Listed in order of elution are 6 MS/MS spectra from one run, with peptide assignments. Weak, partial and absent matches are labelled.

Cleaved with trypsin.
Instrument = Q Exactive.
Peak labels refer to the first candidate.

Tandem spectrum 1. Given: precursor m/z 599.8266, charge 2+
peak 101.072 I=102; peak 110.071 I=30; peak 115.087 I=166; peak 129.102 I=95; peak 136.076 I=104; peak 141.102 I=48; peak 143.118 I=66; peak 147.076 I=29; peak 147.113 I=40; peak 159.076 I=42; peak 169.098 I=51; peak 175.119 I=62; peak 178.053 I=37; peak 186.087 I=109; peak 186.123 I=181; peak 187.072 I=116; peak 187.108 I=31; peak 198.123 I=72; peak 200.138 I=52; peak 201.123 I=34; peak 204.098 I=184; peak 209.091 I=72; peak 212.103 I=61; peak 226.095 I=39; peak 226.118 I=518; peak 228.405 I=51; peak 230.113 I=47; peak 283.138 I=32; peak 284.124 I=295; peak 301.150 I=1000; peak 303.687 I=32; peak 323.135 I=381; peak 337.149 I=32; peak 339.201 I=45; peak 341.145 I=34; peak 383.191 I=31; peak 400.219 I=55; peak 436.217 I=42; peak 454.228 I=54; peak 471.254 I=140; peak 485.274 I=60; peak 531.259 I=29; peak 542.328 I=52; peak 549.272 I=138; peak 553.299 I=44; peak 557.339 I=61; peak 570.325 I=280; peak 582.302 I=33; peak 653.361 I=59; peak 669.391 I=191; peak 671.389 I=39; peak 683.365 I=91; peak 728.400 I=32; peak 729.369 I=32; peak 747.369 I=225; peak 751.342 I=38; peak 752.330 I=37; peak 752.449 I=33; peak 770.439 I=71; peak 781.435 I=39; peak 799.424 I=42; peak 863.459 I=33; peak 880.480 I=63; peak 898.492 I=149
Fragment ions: {"y_2 +QG": 204.098, "y_3 +P": 301.150, "y_7": 728.400, "b_4": 471.254, "b_5 +V": 570.325, "b_6 +V": 669.391, "b_7 +T": 770.439, "b_8 +Q": 898.492, "y_2-H2O": 186.087, "y_2-NH3": 187.072, "y_3-H2O": 283.138, "y_3-NH3": 284.124, "b_3-NH3": 339.201, "b_4-NH3": 454.228, "b_5-NH3": 553.299, "b_8-H2O": 880.480, "a_2": 200.138, "a_5": 542.328, "int. QP-CO": 198.123, "int. VT": 201.123, "int. TQ-H2O": 212.103, "int. QP": 226.118, "int. TQ": 230.113, "immonium Q": 101.072}
Peptide: (+57.02)-GIKDVVTQPQG, favoured

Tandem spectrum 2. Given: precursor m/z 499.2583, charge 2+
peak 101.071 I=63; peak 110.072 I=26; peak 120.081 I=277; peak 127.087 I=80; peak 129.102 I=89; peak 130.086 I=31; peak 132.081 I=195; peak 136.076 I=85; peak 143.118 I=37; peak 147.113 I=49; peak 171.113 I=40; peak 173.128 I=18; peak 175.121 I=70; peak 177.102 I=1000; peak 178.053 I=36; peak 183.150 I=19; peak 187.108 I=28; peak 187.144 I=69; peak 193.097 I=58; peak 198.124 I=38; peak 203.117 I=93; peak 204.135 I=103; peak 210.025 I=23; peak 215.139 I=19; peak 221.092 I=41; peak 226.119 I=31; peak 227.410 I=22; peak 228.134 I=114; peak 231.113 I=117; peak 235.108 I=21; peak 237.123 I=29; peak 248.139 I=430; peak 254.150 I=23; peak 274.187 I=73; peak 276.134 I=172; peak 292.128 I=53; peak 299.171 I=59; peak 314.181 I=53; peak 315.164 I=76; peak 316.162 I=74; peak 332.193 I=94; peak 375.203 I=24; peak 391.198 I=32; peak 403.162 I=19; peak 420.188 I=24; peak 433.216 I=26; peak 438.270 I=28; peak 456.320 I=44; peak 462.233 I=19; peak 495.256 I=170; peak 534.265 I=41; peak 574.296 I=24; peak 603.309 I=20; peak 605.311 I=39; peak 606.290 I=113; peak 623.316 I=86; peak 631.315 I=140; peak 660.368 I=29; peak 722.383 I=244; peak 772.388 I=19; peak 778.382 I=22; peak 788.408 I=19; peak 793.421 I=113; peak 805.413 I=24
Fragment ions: {"y_1 +K": 147.113, "y_2 +G": 204.135, "y_3 +Q": 332.193, "y_4 +Y": 495.256, "y_5 +Q": 623.316, "y_6 +V": 722.383, "y_7 +A": 793.421, "b_2 +(+57.02)-FA": 276.134, "b_3 +V": 375.203, "y_1-H2O": 129.102, "y_1-NH3": 130.086, "y_2-NH3": 187.108, "y_3-H2O": 314.181, "y_3-NH3": 315.164, "y_5-NH3": 606.290, "a_1": 177.102, "a_2": 248.139, "int. AV-CO": 143.118, "int. AV": 171.113, "int. VQ": 228.134, "int. QY": 292.128, "int. AVQ": 299.171, "int. VQY": 391.198, "int. QYQ": 420.188, "int. AVQY": 462.233, "immonium Q": 101.071, "immonium F": 120.081, "immonium Y": 136.076}
Peptide: (+57.02)-FAVQYQGK, probable
Mods: carbamidomethylation on the N-terminus | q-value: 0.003

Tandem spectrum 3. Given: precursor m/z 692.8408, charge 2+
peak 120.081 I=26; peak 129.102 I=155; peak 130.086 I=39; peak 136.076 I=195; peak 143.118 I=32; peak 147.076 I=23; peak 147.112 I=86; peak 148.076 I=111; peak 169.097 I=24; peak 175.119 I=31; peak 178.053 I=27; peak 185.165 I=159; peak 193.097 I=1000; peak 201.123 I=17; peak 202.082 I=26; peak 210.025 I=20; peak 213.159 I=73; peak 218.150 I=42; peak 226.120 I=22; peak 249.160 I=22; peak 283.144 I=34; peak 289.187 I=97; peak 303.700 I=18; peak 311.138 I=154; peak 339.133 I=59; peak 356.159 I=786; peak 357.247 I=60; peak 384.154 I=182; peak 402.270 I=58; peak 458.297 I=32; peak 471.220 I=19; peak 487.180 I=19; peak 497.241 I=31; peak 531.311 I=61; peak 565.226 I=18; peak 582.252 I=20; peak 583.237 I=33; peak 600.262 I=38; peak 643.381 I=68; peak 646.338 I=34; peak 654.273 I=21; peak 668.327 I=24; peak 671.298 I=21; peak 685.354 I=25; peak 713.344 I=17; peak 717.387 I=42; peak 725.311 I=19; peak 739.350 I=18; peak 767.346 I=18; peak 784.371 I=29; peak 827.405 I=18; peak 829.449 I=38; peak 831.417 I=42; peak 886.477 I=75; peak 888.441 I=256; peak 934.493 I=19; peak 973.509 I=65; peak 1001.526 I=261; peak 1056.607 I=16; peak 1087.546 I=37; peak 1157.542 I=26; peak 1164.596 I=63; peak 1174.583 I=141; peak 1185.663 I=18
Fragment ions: {"y_1 +K": 147.112, "y_2 +A": 218.150, "y_3 +A": 289.187, "y_4 +I": 402.270, "y_5 +E": 531.311, "y_6 +D": 646.338, "y_7 +A": 717.387, "y_8 +N": 831.417, "y_9 +G": 888.441, "y_10 +L": 1001.526, "y_11 +Y": 1164.596, "b_2 +(+57.02)-YY": 384.154, "b_3 +L": 497.241, "b_6 +GNA": 739.350, "y_1-H2O": 129.102, "y_1-NH3": 130.086, "y_2-NH3": 201.123, "a_1": 193.097, "a_2": 356.159, "immonium Y": 136.076}
Peptide: (+57.02)-YYLGNADEIAAK, probable
Mods: carbamidomethylation on the N-terminus | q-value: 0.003

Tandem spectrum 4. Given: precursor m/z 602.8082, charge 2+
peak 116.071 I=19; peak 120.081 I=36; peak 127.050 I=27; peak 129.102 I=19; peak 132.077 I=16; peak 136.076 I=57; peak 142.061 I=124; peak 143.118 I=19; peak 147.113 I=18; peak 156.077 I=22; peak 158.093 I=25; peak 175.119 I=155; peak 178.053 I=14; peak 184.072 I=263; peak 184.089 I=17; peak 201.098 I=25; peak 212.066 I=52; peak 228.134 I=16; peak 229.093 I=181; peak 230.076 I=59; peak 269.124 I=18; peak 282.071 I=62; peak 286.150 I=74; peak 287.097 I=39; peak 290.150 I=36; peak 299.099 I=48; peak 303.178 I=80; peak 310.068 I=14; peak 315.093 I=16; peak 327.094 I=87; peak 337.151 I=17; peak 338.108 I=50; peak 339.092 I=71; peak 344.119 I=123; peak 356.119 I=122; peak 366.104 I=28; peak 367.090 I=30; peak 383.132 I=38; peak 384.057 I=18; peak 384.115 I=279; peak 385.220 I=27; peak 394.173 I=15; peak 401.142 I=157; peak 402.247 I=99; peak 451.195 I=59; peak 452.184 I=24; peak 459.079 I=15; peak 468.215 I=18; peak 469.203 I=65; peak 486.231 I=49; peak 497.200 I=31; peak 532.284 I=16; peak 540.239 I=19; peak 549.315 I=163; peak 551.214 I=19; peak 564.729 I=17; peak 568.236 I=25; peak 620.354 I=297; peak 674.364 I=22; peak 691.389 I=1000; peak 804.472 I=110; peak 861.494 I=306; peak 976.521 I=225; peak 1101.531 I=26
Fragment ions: {"y_1 +R": 175.119, "y_2 +Q": 303.178, "y_3 +V": 402.247, "y_4 +F": 549.315, "y_5 +A": 620.354, "y_6 +A": 691.389, "y_7 +I": 804.472, "y_8 +G": 861.494, "y_9 +D": 976.521, "b_2 +(+57.02)-GN": 229.093, "b_3 +D": 344.119, "b_4 +G": 401.142, "y_1-NH3": 158.093, "y_2-NH3": 286.150, "y_3-NH3": 385.220, "y_4-NH3": 532.284, "y_6-NH3": 674.364, "b_2-NH3": 212.066, "b_3-NH3": 327.094, "b_4-H2O": 383.132, "b_4-NH3": 384.115, "b_5-NH3": 497.200, "b_6-NH3": 568.236, "a_2": 201.098, "int. VQ": 228.134, "int. ND": 230.076, "int. NDG": 287.097, "int. AAF": 290.150, "immonium F": 120.081}
Peptide: (+57.02)-GNDGIAAFVQR, uncertain

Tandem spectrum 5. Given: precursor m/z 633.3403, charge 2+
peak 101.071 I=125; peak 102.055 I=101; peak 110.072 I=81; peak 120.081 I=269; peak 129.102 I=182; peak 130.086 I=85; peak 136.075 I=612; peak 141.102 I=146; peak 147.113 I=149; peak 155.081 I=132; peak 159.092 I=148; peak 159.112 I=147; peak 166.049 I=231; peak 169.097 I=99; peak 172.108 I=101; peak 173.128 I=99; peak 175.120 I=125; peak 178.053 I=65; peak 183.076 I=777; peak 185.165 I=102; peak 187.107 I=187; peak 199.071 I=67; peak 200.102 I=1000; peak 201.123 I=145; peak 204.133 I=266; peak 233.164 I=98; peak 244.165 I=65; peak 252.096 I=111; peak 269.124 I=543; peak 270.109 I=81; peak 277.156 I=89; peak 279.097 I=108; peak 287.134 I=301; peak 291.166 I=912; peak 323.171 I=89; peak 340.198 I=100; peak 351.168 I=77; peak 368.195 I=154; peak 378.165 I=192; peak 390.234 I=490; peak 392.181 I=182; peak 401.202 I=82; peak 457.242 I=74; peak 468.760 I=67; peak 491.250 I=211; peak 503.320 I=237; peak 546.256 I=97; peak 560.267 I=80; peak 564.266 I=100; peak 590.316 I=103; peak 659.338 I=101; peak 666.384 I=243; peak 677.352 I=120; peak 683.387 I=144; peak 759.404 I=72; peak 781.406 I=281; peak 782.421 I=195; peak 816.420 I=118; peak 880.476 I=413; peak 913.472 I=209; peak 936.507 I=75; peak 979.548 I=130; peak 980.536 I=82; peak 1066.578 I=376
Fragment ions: none
Peptide: none found

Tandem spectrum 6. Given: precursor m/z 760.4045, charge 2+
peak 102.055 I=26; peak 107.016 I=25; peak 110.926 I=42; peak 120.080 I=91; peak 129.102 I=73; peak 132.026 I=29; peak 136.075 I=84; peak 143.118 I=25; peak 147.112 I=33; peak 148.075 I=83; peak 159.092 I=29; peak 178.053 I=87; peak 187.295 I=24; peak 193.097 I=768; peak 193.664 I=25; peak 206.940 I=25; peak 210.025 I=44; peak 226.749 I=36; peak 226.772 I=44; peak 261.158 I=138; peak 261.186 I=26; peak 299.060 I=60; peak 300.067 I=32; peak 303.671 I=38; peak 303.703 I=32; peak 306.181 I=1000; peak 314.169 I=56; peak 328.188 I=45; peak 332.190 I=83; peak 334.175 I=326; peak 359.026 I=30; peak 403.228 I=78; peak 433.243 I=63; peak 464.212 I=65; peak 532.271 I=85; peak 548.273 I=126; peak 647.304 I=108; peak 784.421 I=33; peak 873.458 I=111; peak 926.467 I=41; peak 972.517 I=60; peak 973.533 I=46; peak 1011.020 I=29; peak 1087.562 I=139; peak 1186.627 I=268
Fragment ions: {"y_1 +K": 147.112, "y_2 +N": 261.158, "y_3 +A": 332.190, "y_4 +A": 403.228, "y_5 +E": 532.271, "y_6 +D": 647.304, "y_8 +IL": 873.458, "y_10 +DV": 1087.562, "y_11 +V": 1186.627, "b_2 +(+57.02)-YL": 334.175, "b_3 +V": 433.243, "b_4 +D": 548.273, "y_1-H2O": 129.102, "a_1": 193.097, "a_2": 306.181, "int. VDV": 314.169, "int. LVD": 328.188, "immonium E": 102.055, "immonium Y": 136.075}
Peptide: (+57.02)-YLVDVILDEAANK, favoured